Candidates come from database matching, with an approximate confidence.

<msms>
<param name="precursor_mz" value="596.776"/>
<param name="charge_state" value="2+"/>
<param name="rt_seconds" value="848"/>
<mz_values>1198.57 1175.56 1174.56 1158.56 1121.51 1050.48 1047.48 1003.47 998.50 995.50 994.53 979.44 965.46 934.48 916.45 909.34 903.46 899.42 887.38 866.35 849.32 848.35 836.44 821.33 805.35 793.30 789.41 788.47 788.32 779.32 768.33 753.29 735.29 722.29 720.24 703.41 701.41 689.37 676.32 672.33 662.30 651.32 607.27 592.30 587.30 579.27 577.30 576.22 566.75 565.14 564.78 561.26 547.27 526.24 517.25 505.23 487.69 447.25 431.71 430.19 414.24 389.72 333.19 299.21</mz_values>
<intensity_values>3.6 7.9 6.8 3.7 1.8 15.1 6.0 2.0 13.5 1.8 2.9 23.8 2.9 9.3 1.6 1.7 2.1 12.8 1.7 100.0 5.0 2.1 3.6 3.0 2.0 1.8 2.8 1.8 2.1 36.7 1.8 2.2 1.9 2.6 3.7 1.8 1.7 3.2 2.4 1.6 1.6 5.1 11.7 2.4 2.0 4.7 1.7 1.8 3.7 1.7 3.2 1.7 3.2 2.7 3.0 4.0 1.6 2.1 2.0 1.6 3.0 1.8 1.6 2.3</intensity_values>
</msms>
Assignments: y7 (866.35), y6 (779.32), y8 (979.44), y9 (1050.48), y4 (607.27), y7-NH3 (849.32), b5 (414.24), y5 (722.29), y7-H2O (848.35), y10 (1121.51), y10++ (561.26), y2 (333.19)
Likeliest peptide: AAALSGDC[+57.0215]NWK 99%
Mods: carbamidomethylation on C8; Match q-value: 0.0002; Order not fixed by the main ion series: C8-N9, W10-K11

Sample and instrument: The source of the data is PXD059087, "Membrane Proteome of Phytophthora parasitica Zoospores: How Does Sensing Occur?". The sample was obtained from Phytophthora nicotianae. Sample conditions: material: zoospore flagella membrane fraction; time: zoospore stage; medium: V8 liquid medium, then 2% water agar for 7 days, zoospores released in water; extract: membrane-enriched (Mem-PER), SDS-PAGE gel band in-gel tryptic digest. Proteins were digested with trypsin. Spectra were acquired on timsTOF Pro.